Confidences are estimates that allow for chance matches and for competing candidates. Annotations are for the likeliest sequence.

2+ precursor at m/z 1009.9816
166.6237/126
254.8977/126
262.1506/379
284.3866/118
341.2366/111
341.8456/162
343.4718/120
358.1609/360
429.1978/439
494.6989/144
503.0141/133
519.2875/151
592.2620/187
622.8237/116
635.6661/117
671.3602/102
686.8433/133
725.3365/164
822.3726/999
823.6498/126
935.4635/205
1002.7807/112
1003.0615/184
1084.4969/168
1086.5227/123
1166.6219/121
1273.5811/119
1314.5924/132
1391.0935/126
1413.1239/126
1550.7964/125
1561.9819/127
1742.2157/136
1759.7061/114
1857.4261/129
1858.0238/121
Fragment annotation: 262.15 is y2 +SR | 822.37 is y8 | 935.46 is y9 +L | 358.16 is b3 +(+27.99)-SLE | 429.20 is b4 +A | 592.26 is b5 +Y | 1084.50 is b9
Ranked matches:
* (+27.99)-SLEAYLNQHLPGFGSDSR (0.40)

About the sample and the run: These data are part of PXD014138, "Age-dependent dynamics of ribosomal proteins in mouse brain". In terms of species, the sample is from Mus musculus. Sample details: strain: CD-1 IGS. The peptides come from proteins digested with trypsin. The instrument used was Orbitrap Fusion.